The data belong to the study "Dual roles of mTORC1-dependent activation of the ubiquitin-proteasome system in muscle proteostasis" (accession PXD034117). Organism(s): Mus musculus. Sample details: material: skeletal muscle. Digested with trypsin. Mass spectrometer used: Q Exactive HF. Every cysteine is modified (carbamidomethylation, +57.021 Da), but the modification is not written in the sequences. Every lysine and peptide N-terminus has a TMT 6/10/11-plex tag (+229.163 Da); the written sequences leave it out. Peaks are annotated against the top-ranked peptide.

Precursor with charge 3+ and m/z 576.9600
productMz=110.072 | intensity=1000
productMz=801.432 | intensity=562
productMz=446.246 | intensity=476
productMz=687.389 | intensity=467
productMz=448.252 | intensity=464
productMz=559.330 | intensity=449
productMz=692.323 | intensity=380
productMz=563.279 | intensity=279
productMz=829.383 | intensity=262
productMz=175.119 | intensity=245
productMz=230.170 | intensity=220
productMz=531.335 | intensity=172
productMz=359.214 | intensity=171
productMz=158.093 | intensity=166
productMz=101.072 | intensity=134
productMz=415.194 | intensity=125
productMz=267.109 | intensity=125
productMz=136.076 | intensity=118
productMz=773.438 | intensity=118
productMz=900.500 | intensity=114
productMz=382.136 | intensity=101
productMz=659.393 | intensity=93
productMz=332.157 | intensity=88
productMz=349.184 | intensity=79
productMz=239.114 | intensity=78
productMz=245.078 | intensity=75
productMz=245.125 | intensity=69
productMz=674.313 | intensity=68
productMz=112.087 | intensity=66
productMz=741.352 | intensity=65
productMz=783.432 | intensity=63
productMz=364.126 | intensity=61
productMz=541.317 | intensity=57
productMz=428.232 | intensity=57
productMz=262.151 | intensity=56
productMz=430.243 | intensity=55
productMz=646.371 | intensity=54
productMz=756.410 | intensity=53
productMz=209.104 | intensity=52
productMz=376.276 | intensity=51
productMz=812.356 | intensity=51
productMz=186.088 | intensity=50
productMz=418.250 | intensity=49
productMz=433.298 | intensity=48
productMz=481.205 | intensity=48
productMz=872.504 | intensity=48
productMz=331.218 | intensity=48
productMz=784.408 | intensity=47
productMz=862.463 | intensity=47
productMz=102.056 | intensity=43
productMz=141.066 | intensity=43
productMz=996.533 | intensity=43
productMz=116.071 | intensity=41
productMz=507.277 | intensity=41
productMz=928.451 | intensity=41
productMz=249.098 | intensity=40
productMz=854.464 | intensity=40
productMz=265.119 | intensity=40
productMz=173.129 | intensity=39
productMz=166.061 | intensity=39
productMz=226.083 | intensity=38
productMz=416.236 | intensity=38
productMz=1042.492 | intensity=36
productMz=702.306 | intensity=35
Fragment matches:
175.119	y1
262.151	y2
349.184	y3
448.252	y4
563.279	y5
692.323	y6
829.383	y7
415.194	y7++
928.451	y8
1042.492	y9
359.214	b1
446.246	b2
559.330	b3
687.389	b4
801.432	b5
900.500	b6
158.093	y1-NH3
245.125	y2-NH3
332.157	y3-NH3
430.243	y4-H2O
674.313	y6-H2O
812.356	y7-NH3
428.232	b2-H2O
541.317	b3-H2O
784.408	b5-NH3
331.218	a1
418.250	a2
531.335	a3
659.393	a4
773.438	a5
872.504	a6
239.114	int(HE-CO)
245.078	int(ED)
249.098	int(HE-H2O)
267.109	int(HE)
364.126	int(HED-H2O)
382.136	int(HED)
481.205	int(VHED)
101.072	imm. Q
102.056	imm. E
110.072	imm. H
112.087	imm. R-NH3
230.170	tag ion
Best match: ESLQNVHEDVSSR - 0.90
Mods: only the fixed ones
Molecular formula: C68[13C]4H118N21[15N]O27
Monoisotopic mass: 1727.8641 Da
Intensity explained: 88%
Bonds covered: 12 of 12
Species: Mus musculus
Residues whose order the peaks leave open: none